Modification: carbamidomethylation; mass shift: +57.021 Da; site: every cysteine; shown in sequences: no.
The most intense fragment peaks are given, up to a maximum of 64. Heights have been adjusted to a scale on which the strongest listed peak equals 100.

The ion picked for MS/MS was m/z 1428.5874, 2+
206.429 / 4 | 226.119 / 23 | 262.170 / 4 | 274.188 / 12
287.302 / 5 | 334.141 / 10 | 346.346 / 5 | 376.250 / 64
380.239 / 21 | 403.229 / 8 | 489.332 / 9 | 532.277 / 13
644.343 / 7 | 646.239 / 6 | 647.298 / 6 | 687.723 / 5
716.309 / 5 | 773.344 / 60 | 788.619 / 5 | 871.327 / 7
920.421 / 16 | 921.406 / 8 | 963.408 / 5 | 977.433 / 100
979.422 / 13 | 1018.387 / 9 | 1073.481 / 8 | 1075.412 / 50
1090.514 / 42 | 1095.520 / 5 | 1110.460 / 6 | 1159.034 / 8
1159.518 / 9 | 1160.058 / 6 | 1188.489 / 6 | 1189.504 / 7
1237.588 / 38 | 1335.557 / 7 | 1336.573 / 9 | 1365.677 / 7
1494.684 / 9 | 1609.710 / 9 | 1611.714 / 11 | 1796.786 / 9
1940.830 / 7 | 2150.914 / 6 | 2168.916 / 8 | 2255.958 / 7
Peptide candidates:
- AVFGESGGGGGSGEDEQFLGFGS[Phospho]DEEVR (prob. 90%)
Elemental formula: C117H171N32O50P
Error: +1.5 ppm
Backbone bonds with an ion: 10 of 27
Neutral mass: 2855.160 Da
Order taken from the database: A1-S12, G13-Q17, G22-S23, V27-R28
Peak assignments: {"274.19": "y2", "403.23": "y3", "532.28": "y4", "647.30": "y5", "871.33": "y7", "1018.39": "y8", "1075.41": "y9", "1188.49": "y10", "1335.56": "y11", "963.41": "b12", "716.31": "y6-H3PO4", "773.34": "y7-H3PO4", "920.42": "y8-H3PO4", "977.43": "y9-H3PO4", "1090.51": "y10-H3PO4", "1237.59": "y11-H3PO4", "1494.68": "y13-H3PO4", "1609.71": "y14-H3PO4", "334.14": "int FGE"}

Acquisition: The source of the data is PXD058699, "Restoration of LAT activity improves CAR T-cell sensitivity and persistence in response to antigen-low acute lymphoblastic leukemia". Derived from Homo sapiens. Cleaved with trypsin. Acquisition instrument: Q Exactive HF-X. Note that fragments of known charge are reported as if singly charged.